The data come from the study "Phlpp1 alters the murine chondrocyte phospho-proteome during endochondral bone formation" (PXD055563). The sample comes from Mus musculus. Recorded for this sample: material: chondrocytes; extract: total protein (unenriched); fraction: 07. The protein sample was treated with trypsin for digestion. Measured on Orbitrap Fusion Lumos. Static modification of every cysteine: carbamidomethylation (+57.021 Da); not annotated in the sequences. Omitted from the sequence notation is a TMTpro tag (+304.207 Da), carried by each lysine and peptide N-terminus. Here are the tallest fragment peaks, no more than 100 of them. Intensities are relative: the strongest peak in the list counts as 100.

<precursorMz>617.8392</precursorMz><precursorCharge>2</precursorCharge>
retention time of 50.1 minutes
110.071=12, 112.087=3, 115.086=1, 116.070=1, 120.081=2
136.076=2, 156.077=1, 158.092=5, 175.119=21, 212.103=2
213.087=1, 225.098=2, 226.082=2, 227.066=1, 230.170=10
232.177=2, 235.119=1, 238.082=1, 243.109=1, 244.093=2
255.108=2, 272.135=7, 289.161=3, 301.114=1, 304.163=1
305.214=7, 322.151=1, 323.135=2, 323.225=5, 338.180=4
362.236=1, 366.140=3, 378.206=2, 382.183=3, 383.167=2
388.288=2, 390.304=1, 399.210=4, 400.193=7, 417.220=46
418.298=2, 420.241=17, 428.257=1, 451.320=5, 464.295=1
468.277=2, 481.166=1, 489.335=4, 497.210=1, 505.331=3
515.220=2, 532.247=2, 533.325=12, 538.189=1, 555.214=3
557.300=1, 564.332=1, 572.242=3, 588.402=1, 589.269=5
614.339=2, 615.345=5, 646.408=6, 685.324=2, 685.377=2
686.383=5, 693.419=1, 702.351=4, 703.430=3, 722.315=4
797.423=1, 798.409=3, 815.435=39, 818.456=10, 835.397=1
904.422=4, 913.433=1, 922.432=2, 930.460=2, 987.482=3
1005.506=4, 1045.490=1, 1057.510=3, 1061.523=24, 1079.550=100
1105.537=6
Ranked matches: {"DLIGDQNR": "very high, 99%"}
Modified residues: only the fixed ones | Elemental formula: C45[13C]7H88N14[15N]2O18 | Monoisotopic mass: 1233.6638 Da | Matched intensity: 45% | Cleavages seen: 7 of 7 | Observed mass: 1233.664 Da | Residues whose order the peaks leave open: none
Interpreted peaks:
ion	m/z
y1	175.119
y2	289.161
y3	417.220
y4	532.247
y5	589.269
y6	702.351
y7	815.435
b1	420.241
b2	533.325
b3	646.408
b4	703.430
b5	818.456
y1-NH3	158.092
y2-NH3	272.135
y3-H2O	399.210
y3-NH3	400.193
y4-NH3	515.220
y5-NH3	572.242
y6-NH3	685.324
y7-H2O	797.423
y7-NH3	798.409
a2	505.331
internal-QN	243.109
internal-DQ	244.093
internal-GDQ	301.114
imm(R-NH3)	112.087
cleaved tag	305.214